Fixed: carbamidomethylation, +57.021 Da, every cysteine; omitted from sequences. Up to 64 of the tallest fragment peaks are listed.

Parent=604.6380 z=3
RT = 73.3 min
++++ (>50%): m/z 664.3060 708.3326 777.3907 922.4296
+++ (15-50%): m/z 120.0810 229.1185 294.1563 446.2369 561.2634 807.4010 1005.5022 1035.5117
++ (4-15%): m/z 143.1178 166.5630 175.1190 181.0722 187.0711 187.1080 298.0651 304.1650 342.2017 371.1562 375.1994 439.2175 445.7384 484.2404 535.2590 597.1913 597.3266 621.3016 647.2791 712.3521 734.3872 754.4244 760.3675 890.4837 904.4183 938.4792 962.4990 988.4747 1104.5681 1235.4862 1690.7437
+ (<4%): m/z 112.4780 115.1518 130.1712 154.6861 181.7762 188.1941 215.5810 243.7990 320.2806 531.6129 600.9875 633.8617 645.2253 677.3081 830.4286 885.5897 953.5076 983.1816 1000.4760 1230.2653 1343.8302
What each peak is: 175.1190 (y1), 304.1650 (y2), 375.1994 (y3), 446.2369 (y4), 561.2634 (y5), 708.3326 (y6), 807.4010 (y7), 922.4296 (y8), 1035.5117 (y9), 181.0722 (b1), 294.1563 (b2), 535.2590 (b5), 664.3060 (b6), 777.3907 (b7), 445.7384 (b8²⁺), 1005.5022 (b9), 1104.5681 (b10), 904.4183 (y8-H2O), 187.0711 (int(GE)), 229.1185 (int(LD)), 342.2017 (int(ILD)), 371.1562 (int(PSGE)), 484.2404 (int(PSGEI)), 597.3266 (int(PSGEIL)), 120.0810 (imm. F)
Best candidate: [Carbamyl]-HLPSGEILDVFDAAER (firm)
Mods: carbamylation on the N-terminus; Elemental formula: C79H122N22O27; Calculated monoisotopic mass: 1810.8850 Da; Precursor mass error: +4.0 ppm; Share of listed intensity explained: 76%; Cleavages seen: 13 of 15; From protein: Cytoplasmic aconitate hydratase (ACO1, P21399); Organism: Homo sapiens; Precursor neutral mass: 1810.892 Da; Residues the ladder does not order: P3-G5

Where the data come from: The sample originates from Homo sapiens. MS/MS fragmentation: HCD.